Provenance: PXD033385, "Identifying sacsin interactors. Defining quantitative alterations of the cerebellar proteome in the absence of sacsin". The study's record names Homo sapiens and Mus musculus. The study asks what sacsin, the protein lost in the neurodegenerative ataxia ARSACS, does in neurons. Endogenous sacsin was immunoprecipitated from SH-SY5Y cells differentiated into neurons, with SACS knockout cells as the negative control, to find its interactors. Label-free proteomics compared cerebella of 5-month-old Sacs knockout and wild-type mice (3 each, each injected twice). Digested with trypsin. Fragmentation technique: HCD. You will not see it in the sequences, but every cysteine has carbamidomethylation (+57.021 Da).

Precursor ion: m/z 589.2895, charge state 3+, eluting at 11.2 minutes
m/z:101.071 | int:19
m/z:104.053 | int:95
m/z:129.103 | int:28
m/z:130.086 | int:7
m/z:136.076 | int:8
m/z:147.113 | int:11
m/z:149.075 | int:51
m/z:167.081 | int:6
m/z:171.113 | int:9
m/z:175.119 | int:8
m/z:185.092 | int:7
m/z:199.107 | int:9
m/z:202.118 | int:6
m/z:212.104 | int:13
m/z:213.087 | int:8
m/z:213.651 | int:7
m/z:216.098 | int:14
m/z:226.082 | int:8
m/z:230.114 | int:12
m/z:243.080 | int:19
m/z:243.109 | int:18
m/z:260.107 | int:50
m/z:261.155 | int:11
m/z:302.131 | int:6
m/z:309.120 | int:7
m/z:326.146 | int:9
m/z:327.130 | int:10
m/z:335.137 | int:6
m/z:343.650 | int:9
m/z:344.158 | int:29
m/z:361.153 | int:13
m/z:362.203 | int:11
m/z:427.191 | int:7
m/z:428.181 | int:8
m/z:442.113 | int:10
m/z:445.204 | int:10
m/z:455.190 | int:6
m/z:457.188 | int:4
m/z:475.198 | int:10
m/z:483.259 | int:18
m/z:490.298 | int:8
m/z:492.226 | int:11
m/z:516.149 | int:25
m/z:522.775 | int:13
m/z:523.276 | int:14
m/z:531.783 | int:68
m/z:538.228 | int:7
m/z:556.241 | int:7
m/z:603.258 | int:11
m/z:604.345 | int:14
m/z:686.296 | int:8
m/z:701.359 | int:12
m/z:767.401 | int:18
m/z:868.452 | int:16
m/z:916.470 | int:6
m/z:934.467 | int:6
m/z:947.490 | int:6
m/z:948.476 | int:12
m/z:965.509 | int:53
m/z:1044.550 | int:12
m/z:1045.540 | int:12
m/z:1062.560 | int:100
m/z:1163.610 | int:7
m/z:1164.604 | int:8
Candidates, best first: {"MQTNQTPPTYNKTNK": 0.99}
Formula: C74H120N22O26S; Explained intensity: 79%; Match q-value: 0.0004; Residues the ladder does not order: M1-Q2
Peak identities:
- 101.071: imm Q
- 104.053: imm M
- 129.103: y1-H2O
- 130.086: y1-NH3
- 136.076: imm Y
- 147.113: y1
- 171.113: int. TP-CO
- 199.107: int. TP
- 202.118: int. QT-CO
- 212.104: int. QT-H2O
- 216.098: int. TN
- 230.114: int. QT
- 243.080: b2-NH3
- 243.109: int. NQ
- 260.107: b2
- 261.155: y2
- 326.146: int. QTN-H2O
- 344.158: int. QTN
- 361.153: b3
- 362.203: y3
- 445.204: int. TNQT
- 457.188: b4-H2O
- 475.198: b4
- 483.259: y8++
- 490.298: y4
- 522.775: y9-H2O++
- 523.276: y9-NH3++
- 531.783: y9++
- 603.258: b5
- 604.345: y5
- 686.296: b6-H2O
- 701.359: int. PPTYNK
- 767.401: y6
- 868.452: y7
- 947.490: y8-H2O
- 948.476: y8-NH3
- 965.509: y8
- 1044.550: y9-H2O
- 1045.540: y9-NH3
- 1062.560: y9
- 1163.610: y10
- 1164.604: y10 isotope